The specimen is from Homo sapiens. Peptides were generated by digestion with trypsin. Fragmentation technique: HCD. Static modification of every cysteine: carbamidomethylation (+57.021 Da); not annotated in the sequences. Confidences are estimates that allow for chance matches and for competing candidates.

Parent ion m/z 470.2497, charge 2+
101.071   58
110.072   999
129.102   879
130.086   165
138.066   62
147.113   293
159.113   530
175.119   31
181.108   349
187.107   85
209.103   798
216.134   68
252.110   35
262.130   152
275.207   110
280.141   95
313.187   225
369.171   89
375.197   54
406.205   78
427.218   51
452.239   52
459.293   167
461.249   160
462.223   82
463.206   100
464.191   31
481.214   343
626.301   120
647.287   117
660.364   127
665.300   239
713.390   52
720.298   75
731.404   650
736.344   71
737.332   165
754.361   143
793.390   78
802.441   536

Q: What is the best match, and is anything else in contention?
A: HAASNPSKK
Certainty: 0.90

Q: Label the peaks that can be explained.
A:
| m/z | ion |
|---|---|
| 110.072 | H immonium |
| 129.102 | y1-H2O |
| 130.086 | y1-NH3 |
| 147.113 | y1 |
| 181.108 | a2 |
| 209.103 | b2 |
| 216.134 | internal SK |
| 262.130 | b3-H2O |
| 275.207 | y2 |
| 280.141 | b3 |
| 313.187 | internal PSK |
| 459.293 | y4 |
| 461.249 | precursor-H2O++ |
| 463.206 | b5-H2O |
| 464.191 | b5-NH3 |
| 481.214 | b5 |
| 647.287 | b7-H2O |
| 660.364 | y6 |
| 665.300 | b7 |
| 713.390 | y7-H2O |
| 731.404 | y7 |
| 793.390 | b8 |
| 802.441 | y8 |

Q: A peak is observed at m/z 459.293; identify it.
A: Peak at m/z 459.293, assigned y4: the last 4 residues (PSKK), charge 1+.

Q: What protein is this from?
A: Heterogeneous nuclear ribonucleoprotein U-like protein 1 (HNRNPUL1, Q9BUJ2), residues 441 to 449.